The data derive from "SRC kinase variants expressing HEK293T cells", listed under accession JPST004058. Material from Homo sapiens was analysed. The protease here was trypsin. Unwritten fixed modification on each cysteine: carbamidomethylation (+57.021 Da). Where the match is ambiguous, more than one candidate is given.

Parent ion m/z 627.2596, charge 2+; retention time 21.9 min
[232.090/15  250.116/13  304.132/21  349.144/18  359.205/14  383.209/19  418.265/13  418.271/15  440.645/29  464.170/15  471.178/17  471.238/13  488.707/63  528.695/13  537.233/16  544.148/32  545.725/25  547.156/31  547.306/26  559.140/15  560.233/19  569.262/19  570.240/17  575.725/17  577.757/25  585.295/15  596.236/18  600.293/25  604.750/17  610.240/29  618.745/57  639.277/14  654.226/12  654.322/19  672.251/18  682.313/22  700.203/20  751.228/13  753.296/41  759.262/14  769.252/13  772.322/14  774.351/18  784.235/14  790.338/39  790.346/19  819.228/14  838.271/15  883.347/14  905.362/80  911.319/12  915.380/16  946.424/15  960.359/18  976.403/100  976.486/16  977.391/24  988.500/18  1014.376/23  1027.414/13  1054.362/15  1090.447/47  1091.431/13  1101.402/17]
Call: YNADY(+79.97)ELSAK
Match probability: 99%
Next best: none in contention
Matched intensity: 37%
Bond coverage: 6 of 9
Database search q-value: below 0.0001
Stretches of unproven order: L7-K10
Ion assignments:
| m/z | ion |
|---|---|
| 976.403 | y8 |
| 905.362 | y7 |
| 488.707 | y8 2+ |
| 618.745 | p-NH3 2+ |
| 1090.447 | y9 |
| 790.338 | y6 |
| 547.306 | y5 |
| 545.725 | y9 2+ |
| 349.144 | b3 |
| 464.170 | b4 |
| 559.140 | internal ADY(+79.97)E |
| 772.322 | y6-H2O |
| 819.228 | b6-NH3 |
| 250.116 | a2 |
| 418.265 | y4 |